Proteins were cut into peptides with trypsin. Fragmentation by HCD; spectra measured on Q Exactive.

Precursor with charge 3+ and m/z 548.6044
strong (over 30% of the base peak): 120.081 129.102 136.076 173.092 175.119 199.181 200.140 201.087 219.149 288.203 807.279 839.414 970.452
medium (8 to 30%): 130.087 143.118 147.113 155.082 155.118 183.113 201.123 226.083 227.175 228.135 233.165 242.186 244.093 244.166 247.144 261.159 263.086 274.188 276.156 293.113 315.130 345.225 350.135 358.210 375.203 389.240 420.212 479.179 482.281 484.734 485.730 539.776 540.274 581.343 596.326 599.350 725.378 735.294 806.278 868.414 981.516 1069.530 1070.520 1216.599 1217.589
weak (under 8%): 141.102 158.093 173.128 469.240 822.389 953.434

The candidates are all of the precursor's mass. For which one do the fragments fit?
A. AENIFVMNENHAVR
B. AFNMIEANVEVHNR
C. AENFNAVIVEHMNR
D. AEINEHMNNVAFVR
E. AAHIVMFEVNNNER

Answer: A

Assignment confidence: 99%
Fragment ions: y1 +R (175.119); y2 +V (274.188); y3 +A (345.225); y4 +H (482.281); y5 +N (596.326); y6 +E (725.378); y7 +N (839.414); y7^2 (420.212); y8 +M (970.452); y8^2 (485.730); y9 +V (1069.530); y10 +F (1216.599); b2 +AE (201.087); b3 +N (315.130); y1-NH3 (158.093); y7-NH3 (822.389); y8-NH3 (953.434); a2 (173.092); int. NIF (375.203); imm. F (120.081)